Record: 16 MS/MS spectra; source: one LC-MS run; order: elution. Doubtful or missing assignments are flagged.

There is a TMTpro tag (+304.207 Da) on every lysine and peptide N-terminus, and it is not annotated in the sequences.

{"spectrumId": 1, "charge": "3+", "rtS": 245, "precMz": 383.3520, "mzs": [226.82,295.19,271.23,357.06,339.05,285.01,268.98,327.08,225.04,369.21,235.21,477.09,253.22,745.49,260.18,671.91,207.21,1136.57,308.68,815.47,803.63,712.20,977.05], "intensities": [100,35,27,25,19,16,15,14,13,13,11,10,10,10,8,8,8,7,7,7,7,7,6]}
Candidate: no reliable match

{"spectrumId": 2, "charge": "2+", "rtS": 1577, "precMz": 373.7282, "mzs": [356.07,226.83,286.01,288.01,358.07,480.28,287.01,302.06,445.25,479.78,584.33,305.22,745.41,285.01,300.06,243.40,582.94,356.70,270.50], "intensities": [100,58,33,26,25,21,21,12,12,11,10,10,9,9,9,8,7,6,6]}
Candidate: no peptide assigned

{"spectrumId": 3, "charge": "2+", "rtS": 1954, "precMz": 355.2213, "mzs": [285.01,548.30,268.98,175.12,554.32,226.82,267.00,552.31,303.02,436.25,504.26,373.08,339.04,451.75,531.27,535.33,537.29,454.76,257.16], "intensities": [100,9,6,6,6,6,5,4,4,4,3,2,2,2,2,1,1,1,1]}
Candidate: no peptide assigned

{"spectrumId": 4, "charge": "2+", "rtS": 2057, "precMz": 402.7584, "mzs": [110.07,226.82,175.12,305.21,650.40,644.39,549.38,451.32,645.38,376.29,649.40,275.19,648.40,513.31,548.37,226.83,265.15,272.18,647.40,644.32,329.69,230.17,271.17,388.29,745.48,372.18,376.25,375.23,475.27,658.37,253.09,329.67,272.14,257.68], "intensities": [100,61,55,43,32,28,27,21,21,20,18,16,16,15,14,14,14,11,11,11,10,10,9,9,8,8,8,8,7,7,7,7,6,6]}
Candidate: unassigned

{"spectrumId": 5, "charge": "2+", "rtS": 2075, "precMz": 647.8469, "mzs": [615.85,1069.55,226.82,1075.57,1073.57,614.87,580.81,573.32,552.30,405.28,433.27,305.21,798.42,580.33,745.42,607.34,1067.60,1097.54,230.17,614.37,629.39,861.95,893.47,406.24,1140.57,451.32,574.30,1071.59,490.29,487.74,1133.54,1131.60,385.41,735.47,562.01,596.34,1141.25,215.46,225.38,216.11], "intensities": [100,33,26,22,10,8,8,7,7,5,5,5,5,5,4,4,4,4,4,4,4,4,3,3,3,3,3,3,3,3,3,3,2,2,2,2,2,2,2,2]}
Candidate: no confident match

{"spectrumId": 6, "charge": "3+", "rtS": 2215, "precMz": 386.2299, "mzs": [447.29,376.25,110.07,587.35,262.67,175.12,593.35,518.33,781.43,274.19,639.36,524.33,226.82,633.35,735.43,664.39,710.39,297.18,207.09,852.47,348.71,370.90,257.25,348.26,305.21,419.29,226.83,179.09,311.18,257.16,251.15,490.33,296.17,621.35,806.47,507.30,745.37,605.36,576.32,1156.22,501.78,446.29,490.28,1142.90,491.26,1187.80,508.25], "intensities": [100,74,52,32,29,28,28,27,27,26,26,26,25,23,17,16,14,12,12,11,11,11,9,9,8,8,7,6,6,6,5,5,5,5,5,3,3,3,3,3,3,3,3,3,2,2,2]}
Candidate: NVDLHVR
Certainty: toss-up
Peak labels: {"110.07": "immonium H", "175.12": "y1", "257.16": "y2-NH3", "262.67": "y4++", "274.19": "y2", "305.21": "intact tag", "311.18": "y5-H2O++", "490.33": "a2", "507.30": "y4-NH3", "518.33": "b2", "524.33": "y4", "605.36": "a3", "621.35": "y5-H2O", "633.35": "b3", "639.36": "y5"}

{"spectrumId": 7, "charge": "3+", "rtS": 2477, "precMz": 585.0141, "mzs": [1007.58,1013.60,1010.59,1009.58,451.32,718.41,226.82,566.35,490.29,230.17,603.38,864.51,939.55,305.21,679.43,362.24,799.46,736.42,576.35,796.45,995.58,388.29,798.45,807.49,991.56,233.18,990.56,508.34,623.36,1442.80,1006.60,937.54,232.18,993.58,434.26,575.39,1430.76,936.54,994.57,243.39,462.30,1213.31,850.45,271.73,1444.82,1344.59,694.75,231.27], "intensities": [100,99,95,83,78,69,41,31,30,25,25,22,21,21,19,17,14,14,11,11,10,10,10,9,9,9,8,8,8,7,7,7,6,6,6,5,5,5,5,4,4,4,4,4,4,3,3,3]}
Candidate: unidentified

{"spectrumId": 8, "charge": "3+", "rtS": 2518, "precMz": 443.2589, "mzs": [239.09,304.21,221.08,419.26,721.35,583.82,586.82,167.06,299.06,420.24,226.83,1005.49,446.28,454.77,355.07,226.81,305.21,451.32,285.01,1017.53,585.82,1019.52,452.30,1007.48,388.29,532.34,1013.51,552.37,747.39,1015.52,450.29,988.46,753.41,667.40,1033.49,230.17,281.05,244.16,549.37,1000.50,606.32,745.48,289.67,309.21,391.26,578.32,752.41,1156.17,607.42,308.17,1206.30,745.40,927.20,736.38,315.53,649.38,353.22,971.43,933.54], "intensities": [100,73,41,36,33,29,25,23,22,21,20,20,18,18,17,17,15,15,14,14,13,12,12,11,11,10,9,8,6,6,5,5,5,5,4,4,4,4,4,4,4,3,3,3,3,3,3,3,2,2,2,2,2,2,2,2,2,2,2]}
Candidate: no peptide assigned

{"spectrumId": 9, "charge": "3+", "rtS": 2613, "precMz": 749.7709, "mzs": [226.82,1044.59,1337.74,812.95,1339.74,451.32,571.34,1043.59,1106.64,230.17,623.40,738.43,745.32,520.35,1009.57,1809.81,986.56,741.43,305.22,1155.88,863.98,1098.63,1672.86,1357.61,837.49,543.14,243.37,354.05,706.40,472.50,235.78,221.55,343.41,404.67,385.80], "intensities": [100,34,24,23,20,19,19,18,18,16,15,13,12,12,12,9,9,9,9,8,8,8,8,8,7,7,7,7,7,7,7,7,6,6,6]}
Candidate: TESSKPATVDTAK
Certainty: very likely
Calculated monoisotopic mass: 2246.2940 Da; Error: -1.4 ppm; Bond coverage: 6 of 12; Protein's organism: Bdellovibrio bacteriovorus; Residues the ladder does not order: T1-K5, A7-T8, T11-A12
Peak labels: {"305.22": "intact tag", "451.32": "y1", "571.34": "b5++", "623.40": "y3", "738.43": "y4", "812.95": "b10++", "837.49": "y5", "1009.57": "y7", "1106.64": "y8"}

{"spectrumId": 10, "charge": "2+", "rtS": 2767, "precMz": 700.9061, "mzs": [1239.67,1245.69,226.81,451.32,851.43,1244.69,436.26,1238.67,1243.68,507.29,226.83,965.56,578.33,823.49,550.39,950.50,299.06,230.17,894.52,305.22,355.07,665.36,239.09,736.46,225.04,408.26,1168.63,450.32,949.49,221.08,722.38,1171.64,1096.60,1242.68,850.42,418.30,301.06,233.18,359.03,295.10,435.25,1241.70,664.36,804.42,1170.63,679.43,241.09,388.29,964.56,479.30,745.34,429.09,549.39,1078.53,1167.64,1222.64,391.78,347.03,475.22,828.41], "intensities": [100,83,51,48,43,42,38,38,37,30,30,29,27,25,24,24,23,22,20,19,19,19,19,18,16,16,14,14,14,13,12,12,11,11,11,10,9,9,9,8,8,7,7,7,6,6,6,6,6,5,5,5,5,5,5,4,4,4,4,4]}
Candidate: SWSEGVK
Certainty: long shot
Lower-ranked matches: SWSGEVK [long shot]
The order of two neighbouring residues is in doubt.
Peak labels for the leading candidate: {"305.22": "intact tag", "451.32": "y1", "550.39": "y2", "578.33": "b2", "665.36": "b3", "736.46": "y4", "823.49": "y5", "851.43": "b5", "950.50": "b6"}

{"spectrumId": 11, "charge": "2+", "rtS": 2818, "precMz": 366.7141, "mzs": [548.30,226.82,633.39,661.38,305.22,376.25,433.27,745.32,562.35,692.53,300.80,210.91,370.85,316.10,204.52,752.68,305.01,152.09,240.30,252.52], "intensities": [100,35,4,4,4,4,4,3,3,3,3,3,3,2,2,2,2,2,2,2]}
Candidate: unidentified

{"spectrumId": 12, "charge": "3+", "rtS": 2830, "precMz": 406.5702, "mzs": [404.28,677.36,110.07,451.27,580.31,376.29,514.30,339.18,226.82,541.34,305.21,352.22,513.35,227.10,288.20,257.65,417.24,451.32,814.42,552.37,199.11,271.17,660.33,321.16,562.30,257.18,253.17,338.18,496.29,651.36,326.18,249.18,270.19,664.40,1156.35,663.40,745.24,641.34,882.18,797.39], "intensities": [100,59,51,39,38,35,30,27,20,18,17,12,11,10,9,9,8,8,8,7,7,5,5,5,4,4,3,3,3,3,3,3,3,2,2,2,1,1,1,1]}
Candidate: VHPELRY
Certainty: very likely
Calculated monoisotopic mass: 1216.6889 Da; Error: -0.1 ppm; Bond coverage: 5 of 6; Protein's organism: Bdellovibrio bacteriovorus; Residues the ladder does not order: R6-Y7
Peak labels: {"110.07": "immonium H", "199.11": "int. PE-CO", "227.10": "int. PE", "270.19": "int. LR", "271.17": "b2++", "305.21": "intact tag", "321.16": "y2-NH3", "338.18": "y2", "339.18": "y5++", "376.29": "a1", "404.28": "b1", "451.27": "y3", "496.29": "int. PELR", "513.35": "a2", "541.34": "b2", "562.30": "y4-H2O", "580.31": "y4", "660.33": "y5-NH3", "677.36": "y5", "797.39": "y6-NH3", "814.42": "y6"}

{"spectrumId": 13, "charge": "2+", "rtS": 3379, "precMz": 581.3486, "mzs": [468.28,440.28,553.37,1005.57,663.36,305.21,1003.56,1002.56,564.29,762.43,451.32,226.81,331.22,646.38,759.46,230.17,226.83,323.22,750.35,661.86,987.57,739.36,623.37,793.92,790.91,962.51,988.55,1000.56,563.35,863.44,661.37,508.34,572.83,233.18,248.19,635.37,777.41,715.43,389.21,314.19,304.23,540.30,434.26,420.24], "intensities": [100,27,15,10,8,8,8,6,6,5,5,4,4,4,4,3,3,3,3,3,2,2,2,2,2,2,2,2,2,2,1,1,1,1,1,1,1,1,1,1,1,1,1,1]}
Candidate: NGGLLLDR
Certainty: toss-up
Peak labels: {"305.21": "intact tag", "572.83": "prec-NH3++", "646.38": "b4", "759.46": "b5", "987.57": "b7"}

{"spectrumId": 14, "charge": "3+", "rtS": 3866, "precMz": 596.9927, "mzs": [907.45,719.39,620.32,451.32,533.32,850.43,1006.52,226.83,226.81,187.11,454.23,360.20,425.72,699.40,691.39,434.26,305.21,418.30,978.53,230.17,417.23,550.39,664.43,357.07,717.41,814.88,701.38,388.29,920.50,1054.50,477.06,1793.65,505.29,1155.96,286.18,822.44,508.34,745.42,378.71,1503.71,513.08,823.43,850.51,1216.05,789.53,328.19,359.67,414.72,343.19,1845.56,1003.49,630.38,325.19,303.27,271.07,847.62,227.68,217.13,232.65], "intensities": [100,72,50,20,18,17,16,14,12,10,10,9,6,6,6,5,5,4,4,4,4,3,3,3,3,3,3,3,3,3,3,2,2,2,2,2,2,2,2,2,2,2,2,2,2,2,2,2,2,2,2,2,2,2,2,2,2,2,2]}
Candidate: not identified

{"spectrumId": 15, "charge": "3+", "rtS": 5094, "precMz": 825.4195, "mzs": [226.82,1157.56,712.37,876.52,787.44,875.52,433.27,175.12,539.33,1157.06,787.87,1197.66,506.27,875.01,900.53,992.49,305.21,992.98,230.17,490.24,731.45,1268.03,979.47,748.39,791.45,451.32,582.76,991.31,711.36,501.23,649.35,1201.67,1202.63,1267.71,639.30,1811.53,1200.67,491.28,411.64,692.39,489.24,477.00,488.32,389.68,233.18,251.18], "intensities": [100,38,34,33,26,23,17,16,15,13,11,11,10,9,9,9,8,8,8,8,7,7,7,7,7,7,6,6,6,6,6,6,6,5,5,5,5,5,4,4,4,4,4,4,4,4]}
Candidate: none found

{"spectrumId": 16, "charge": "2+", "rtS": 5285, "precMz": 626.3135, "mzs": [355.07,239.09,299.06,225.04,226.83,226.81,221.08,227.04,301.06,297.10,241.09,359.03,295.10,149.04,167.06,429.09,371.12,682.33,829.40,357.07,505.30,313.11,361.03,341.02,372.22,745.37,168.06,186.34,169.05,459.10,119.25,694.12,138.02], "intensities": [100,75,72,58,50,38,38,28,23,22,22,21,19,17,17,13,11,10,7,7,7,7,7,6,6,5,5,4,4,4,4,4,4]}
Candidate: no peptide assigned

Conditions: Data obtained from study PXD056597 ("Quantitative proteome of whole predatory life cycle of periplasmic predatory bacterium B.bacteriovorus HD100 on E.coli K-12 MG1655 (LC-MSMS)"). Taxonomy: Bdellovibrio bacteriovorus HD100. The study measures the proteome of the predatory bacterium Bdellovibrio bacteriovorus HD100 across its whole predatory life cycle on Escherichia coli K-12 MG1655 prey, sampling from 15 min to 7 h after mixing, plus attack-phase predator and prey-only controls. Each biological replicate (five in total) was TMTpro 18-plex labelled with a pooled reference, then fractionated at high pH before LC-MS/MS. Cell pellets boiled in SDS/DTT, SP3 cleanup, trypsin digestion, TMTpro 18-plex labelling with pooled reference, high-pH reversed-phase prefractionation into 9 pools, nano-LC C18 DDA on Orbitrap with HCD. Sample conditions: strain: HD100 and K-12 MG1655; material: cell pellet; genotype: wild type; medium: Ca/HEPES buffer. Protein cleavage by trypsin. MS instrument: Orbitrap Fusion Lumos.